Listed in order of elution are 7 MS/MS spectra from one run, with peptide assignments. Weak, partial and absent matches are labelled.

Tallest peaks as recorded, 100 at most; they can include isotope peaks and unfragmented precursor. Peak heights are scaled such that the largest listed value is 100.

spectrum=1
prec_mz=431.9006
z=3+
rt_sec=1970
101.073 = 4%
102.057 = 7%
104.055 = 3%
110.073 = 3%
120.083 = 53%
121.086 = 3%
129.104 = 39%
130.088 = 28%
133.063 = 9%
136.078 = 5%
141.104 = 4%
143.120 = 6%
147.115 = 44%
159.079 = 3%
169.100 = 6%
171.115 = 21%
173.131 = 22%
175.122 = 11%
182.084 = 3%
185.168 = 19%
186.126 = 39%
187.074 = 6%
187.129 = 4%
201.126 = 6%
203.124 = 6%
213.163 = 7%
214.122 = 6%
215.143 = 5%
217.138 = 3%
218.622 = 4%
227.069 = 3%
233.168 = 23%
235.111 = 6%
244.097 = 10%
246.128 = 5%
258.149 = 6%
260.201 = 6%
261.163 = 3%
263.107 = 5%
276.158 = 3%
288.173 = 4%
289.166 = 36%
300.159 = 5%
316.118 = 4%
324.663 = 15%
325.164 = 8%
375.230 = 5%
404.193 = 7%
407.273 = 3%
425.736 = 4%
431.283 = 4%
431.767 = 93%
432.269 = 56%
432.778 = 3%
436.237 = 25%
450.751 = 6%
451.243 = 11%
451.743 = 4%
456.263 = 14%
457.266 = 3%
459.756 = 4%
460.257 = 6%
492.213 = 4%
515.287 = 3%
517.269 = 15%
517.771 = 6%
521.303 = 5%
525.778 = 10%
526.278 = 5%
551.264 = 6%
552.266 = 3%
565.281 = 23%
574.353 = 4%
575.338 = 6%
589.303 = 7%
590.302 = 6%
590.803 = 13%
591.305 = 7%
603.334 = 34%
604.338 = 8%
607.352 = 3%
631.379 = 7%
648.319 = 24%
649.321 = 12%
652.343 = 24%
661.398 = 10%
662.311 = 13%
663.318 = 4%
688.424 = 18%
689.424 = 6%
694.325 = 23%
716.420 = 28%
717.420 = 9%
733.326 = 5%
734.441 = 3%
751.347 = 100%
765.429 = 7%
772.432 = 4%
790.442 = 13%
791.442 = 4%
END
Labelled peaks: 147.115 (y1), 276.158 (y2), 375.230 (y3), 661.398 (y6), 790.442 (y7), 459.756 (y8++), 517.269 (y9++), 590.803 (y10++), 261.163 (b2), 129.104 (y1-H2O), 130.088 (y1-NH3), 258.149 (y2-H2O), 772.432 (y7-H2O), 450.751 (y8-H2O++), 451.243 (y8-NH3++), 233.168 (a2), 101.073 (Imm-Q), 102.057 (Imm-E), 120.083 (Imm-F), 121.086 (Imm-F iso1), 451.743 (y8-NH3++ iso1), 517.771 (y9++ iso1), 591.305 (y10++ iso1), 791.442 (y7 iso1)
Best hit: LFDQESAKVEK (99%)
Modifications: none

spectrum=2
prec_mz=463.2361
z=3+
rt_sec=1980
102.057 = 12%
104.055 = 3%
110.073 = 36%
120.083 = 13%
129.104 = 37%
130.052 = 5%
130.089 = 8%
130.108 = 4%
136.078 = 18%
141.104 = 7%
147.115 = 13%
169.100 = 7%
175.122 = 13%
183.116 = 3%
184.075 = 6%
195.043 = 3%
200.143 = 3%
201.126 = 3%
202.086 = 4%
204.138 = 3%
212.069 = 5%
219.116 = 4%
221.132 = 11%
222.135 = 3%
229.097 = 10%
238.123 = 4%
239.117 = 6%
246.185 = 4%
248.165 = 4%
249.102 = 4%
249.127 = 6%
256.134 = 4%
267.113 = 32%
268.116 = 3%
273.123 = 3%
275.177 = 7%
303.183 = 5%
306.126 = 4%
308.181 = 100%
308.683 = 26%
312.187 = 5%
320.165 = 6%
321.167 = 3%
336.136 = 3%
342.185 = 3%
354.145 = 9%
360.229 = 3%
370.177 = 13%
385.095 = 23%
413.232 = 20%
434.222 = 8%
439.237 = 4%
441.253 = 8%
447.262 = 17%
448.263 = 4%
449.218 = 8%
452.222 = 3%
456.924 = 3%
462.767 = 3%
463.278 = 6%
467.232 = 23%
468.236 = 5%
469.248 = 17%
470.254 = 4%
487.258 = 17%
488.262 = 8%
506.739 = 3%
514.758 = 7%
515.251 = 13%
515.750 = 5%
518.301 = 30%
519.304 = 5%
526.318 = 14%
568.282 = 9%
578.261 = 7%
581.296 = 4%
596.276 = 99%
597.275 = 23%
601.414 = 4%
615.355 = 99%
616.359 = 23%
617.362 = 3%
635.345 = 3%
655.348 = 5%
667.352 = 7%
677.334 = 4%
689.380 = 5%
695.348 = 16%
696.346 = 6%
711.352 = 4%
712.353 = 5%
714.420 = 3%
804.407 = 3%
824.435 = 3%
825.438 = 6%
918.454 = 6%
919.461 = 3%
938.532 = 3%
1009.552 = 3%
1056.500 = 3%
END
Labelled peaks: 175.122 (y1), 312.187 (y2), 413.232 (y3), 526.318 (y4), 689.380 (y5), 804.407 (y6), 918.454 (y7), 229.097 (b2), 342.185 (b3), 514.758 (y8-H2O++), 515.251 (y8-NH3++), 212.069 (b2-NH3), 110.073 (Imm-H), 136.078 (Imm-Y), 515.750 (y8-NH3++ iso1), 919.461 (y7 iso1)
Best hit: NNIQNDYLTHR (99%)
Modifications: none
Probable second peptide in the scan: KTFAIISHPDAGK, charge 3, m/z 462.26; its peaks: 147.115 (y1), 204.138 (y2), 275.177 (y3), 448.263 (b4), 487.258 (y5), 711.352 (y7), 824.435 (y8)

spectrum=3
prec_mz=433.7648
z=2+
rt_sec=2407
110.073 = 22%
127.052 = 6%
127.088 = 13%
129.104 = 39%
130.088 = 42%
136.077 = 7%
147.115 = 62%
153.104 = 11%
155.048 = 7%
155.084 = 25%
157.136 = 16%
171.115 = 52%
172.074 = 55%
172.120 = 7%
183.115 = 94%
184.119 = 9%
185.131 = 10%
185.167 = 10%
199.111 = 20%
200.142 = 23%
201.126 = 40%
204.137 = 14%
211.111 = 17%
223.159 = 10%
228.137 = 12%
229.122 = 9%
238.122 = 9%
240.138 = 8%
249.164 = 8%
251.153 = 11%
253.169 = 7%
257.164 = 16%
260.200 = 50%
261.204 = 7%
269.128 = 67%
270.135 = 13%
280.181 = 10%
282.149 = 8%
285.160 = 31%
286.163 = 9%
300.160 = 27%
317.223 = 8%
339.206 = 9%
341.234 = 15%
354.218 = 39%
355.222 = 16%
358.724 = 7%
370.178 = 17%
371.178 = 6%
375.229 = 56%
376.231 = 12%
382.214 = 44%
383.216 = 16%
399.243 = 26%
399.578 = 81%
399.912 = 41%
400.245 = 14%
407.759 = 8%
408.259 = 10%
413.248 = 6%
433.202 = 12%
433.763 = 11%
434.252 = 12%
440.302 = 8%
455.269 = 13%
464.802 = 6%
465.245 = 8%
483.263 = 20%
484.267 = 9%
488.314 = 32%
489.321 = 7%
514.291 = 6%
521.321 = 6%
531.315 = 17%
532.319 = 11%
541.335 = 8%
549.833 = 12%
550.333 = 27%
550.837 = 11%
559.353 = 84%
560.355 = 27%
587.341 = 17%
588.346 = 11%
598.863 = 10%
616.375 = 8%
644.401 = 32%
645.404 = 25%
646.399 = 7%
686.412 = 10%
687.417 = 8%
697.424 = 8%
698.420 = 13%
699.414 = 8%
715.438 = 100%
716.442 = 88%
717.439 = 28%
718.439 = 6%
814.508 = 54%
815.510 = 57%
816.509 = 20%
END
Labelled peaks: 147.115 (y1), 204.137 (y2), 317.223 (y3), 616.375 (y6), 251.153 (b2), 129.104 (y1-H2O), 130.088 (y1-NH3), 223.159 (a2), 433.763 (precursor++), 110.073 (Imm-H)
Best hit: HLADLLGK (75%)
Probable second peptide in the scan: TPGNIVAIRPMK, charge 3, m/z 432.93; its peaks: 199.111 (b2), 370.178 (b4), 483.263 (b5), 531.315 (y4), 644.401 (y5), 715.438 (y6), 814.508 (y7)

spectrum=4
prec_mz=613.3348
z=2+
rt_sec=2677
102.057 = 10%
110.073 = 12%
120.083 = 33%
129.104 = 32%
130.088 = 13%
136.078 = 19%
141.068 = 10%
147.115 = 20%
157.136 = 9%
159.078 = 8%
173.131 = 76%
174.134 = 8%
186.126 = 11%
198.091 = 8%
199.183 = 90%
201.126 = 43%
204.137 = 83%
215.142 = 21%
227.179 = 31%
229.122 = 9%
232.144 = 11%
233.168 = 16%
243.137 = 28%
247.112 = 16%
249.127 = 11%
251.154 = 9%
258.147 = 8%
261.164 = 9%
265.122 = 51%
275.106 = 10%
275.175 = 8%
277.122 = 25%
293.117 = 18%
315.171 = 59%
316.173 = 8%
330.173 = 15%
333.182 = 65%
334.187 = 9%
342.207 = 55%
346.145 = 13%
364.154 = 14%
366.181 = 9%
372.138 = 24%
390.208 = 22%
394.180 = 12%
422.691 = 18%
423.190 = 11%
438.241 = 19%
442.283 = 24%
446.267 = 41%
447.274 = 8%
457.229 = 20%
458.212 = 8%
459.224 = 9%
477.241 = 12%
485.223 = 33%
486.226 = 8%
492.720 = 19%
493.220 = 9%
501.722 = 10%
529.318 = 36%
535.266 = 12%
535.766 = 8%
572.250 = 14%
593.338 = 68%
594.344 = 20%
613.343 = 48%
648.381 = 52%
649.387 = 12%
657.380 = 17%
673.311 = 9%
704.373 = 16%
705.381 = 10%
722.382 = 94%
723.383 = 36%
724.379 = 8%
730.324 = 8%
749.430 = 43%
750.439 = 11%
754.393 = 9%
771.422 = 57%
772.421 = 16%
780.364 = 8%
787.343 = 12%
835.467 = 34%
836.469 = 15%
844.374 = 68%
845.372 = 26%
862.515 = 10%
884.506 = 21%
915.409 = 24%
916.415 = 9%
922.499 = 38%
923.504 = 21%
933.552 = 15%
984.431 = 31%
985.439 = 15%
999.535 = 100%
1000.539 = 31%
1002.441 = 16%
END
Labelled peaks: 147.115 (y1), 275.175 (y2), 438.241 (y3), 648.381 (y5), 749.430 (y6), 862.515 (y7), 933.552 (y8), 293.117 (b2), 364.154 (b3), 477.241 (b4), 129.104 (y1-H2O), 130.088 (y1-NH3), 258.147 (y2-NH3), 275.106 (b2-H2O), 346.145 (b3-H2O), 102.057 (a1), 265.122 (a2), 136.078 (Imm-Y), 649.387 (y5 iso1), 750.439 (y6 iso1)
Best hit: EYAITPLYQK (99%)
Modifications: none
Probable second peptide in the scan: M(ox)SHISTGGGASLEFIEGK, charge 3, m/z 612.97; its peaks: 204.137 (y2), 333.182 (y3), 372.138 (b3), 446.267 (y4), 485.223 (b4), 593.338 (y5), 673.311 (b6), 722.382 (y6), 730.324 (b7), 835.467 (y7), 844.374 (b9), 915.409 (b10), 922.499 (y8), 1002.441 (b11)

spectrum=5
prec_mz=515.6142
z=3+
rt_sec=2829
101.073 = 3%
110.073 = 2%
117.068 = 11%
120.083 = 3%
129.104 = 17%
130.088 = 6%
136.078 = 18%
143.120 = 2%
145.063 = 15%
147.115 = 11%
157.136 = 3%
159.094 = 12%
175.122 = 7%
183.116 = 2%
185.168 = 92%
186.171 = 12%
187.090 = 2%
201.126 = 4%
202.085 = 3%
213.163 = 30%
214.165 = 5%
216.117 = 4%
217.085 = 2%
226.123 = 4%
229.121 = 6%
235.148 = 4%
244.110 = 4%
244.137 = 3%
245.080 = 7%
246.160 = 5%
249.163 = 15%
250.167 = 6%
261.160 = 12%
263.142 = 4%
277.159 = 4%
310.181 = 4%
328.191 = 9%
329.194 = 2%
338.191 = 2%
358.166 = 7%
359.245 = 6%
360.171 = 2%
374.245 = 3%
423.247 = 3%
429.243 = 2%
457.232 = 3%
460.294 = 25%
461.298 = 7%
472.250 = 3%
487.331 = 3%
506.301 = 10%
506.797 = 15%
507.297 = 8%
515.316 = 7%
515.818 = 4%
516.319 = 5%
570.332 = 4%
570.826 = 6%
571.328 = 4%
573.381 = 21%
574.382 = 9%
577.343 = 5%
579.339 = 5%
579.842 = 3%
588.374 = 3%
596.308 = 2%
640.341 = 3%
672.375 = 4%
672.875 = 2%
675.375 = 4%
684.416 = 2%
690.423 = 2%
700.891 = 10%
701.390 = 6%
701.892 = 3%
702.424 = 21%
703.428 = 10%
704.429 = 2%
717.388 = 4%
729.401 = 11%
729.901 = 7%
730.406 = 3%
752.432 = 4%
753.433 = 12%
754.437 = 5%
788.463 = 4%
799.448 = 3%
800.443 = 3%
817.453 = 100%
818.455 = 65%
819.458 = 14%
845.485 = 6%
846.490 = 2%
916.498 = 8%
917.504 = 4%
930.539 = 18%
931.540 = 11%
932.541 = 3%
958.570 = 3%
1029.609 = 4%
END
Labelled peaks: 147.115 (y1), 261.160 (y2), 374.245 (y3), 487.331 (y4), 717.388 (y6), 845.485 (y7), 423.247 (y7++), 958.570 (y8), 1029.609 (y9), 579.339 (y10++), 672.375 (y11++), 700.891 (y12++), 729.401 (y13++), 145.063 (b2), 202.085 (b3), 129.104 (y1-H2O), 130.088 (y1-NH3), 506.301 (y9-H2O++), 506.797 (y9-NH3++), 570.332 (y10-H2O++), 570.826 (y10-NH3++), 117.068 (a2), 472.250 (int(IKDD)), 101.073 (Imm-Q), 159.094 (Imm-W), 507.297 (y9-NH3++ iso1), 571.328 (y10-NH3++ iso1), 579.842 (y10++ iso1), 672.875 (y11++ iso1), 701.390 (y12++ iso1), 701.892 (y12++ iso2), 729.901 (y13++ iso1), 730.406 (y13++ iso2), 846.490 (y7 iso1)
Best hit: SGGWQAIKDDIINK (99%)
Modifications: none
Probable second peptide in the scan: VLDELTLAR, charge 2, m/z 515.31; its peaks: 175.122 (y1), 213.163 (b2), 246.160 (y2), 328.191 (b3), 359.245 (y3), 457.232 (b4), 460.294 (y4), 573.381 (y5), 702.424 (y6), 817.453 (y7), 930.539 (y8)

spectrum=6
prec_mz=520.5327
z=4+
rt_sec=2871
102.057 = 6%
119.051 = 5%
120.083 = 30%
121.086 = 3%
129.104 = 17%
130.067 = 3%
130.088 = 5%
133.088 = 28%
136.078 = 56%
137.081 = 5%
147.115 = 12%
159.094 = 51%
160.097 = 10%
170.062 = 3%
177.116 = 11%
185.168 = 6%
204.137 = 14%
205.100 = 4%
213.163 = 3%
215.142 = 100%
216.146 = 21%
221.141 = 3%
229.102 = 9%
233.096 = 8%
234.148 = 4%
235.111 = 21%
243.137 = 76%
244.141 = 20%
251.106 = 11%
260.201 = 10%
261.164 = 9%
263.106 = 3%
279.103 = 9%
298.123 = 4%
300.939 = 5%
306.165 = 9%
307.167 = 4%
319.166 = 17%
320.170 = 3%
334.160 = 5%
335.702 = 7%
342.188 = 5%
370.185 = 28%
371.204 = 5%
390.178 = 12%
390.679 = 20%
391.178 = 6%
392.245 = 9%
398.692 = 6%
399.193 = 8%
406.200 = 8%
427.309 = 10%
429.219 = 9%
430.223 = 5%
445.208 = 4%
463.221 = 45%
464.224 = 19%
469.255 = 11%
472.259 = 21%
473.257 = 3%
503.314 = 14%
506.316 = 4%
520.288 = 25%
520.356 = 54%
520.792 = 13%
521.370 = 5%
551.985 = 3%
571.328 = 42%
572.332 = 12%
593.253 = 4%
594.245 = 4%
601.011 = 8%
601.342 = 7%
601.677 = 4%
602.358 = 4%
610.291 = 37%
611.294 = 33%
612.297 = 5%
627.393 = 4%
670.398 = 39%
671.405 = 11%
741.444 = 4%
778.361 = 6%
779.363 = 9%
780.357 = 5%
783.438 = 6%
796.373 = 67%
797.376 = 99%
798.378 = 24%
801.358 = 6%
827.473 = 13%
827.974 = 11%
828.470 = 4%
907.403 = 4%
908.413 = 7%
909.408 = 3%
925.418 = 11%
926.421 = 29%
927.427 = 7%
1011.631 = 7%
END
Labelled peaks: 147.115 (y1), 602.358 (y5), 1011.631 (y9), 506.316 (y9++), 627.393 (y11++), 741.444 (y13++), 827.473 (y15++), 551.985 (y15+++), 601.011 (y16+++), 279.103 (b2), 129.104 (y1-H2O), 130.088 (y1-NH3), 251.106 (a2), 120.083 (Imm-F), 136.078 (Imm-Y), 121.086 (Imm-F iso1), 137.081 (Imm-Y iso1), 601.342 (y16+++ iso1), 601.677 (y16+++ iso2), 827.974 (y15++ iso1), 828.470 (y15++ iso2)
Best hit: YDFGDDLNKPAIKDVLQK (90%)
Modifications: none

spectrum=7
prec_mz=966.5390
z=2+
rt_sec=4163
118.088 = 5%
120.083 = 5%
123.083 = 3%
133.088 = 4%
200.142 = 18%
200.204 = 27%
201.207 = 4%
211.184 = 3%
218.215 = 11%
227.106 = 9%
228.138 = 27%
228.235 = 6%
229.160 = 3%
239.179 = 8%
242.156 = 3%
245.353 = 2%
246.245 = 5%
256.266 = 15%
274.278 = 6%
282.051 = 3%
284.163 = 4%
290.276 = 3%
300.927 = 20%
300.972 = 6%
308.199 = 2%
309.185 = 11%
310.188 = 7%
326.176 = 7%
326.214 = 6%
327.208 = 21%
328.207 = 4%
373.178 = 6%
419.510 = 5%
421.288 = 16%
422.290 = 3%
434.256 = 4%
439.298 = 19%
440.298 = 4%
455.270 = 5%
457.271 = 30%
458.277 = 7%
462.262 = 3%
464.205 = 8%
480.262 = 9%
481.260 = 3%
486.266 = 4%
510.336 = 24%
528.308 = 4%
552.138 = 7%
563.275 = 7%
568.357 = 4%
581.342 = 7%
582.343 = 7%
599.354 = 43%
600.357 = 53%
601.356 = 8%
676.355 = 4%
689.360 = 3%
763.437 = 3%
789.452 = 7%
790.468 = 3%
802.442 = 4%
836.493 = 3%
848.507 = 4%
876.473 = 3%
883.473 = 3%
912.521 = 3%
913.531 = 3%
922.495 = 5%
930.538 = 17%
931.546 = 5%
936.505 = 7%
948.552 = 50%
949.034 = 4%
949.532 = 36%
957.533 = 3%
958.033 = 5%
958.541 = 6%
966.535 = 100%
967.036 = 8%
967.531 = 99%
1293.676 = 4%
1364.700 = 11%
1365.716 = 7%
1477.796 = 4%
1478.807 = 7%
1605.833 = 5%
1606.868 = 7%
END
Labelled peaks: 464.205 (y4), 563.275 (y5), 676.355 (y6), 789.452 (y7), 936.505 (y8), 1293.676 (y11), 1364.700 (y12), 1477.796 (y13), 1605.833 (y14), 228.138 (b2), 327.208 (b3), 455.270 (b4), 568.357 (b5), 883.473 (b8), 200.142 (a2), 957.533 (precursor-H2O++), 958.033 (precursor-NH3++), 966.535 (precursor++), 120.083 (Imm-F), 958.541 (precursor-NH3++ iso1), 967.036 (precursor++ iso1)
Best hit: NLVQIADEIFLLVDDSK (99%)
Modifications: none

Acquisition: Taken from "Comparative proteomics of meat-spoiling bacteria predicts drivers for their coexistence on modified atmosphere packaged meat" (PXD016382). Sample conditions: material: bacterial cells; medium: meat simulation medium; time: exponential growth phase. Cleaved with trypsin. Data were collected with HCD fragmentation on Q Exactive HF-X.